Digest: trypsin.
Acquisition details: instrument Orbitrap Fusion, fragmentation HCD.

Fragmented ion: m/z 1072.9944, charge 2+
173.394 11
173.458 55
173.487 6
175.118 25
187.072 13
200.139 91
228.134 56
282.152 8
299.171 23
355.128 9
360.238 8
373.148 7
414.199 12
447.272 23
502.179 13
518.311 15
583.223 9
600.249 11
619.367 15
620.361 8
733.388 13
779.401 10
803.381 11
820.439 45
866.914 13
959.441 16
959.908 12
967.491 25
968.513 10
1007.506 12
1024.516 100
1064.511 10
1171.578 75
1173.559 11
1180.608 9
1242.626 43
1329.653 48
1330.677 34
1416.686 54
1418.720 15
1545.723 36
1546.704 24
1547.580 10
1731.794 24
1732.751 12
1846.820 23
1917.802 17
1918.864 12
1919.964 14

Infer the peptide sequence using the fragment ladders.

The 2+ precursor at m/z 1072.9944 corresponds to a neutral mass of 2143.974 Da.

y series read C-terminus first; origin at water plus a proton (19.018):
y1 175.118: +156.100 = R
y3 360.238: +185.120 = a gap that fits G + K (order open)
y4 447.272: +87.034 = S
y5 518.311: +71.039 = A
y7 733.388: +215.077 = a gap that fits N + T, or Q + S (order open)
y8 820.439: +87.051 = S
y9 967.491: +147.052 = F
y10 1024.516: +57.025 = G
y11 1171.578: +147.062 = F
y12 1242.626: +71.048 = A
y13 1329.653: +87.027 = S
y14 1416.686: +87.033 = S
y15 1545.723: +129.037 = E
y 1731.794: +186.071 = a gap that fits W, or A + D, or E + G (order open)
y 1846.820: +115.026 = D
From the final y ion to the full peptide (MH+): 298.16 = an unresolved gap

Reading from the N-terminal end, the b series starts at a proton (1.007):
b2 228.134: +227.127 = a gap that fits A + R, or L/I + N, or Q + V (order open)
b3 299.171: +71.037 = A
b4 414.199: +115.028 = D

From these steps alone: (227.127 Da)AD(186.071 Da)ESSAFGFS(215.077 Da)AS(185.120 Da)R.

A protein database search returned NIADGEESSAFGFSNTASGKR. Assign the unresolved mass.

The gap of 227.127 is NI, calculated 227.127.
The gap of 186.071 is GE, calculated 186.064.
The gap of 215.077 is NT, calculated 215.091.
The gap of 185.120 is GK, calculated 185.116.
Calculated mass 2143.977 Da; observed 2143.974 Da.

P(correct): 0.99
Peak labels:
y10 1024.516
a2 200.139
y11 1171.578
b2 228.134
y14 1416.686
y13 1329.653
y8 820.439
y12 1242.626
y15 1545.723
y9 967.491
y1 175.118
y17 1731.794
y18 1846.820
b3 299.171
y4 447.272
y19(2+) 959.441
y5 518.311
AD internal 187.072
y7 733.388
y10-NH3 1007.506
b4 414.199
y3 360.238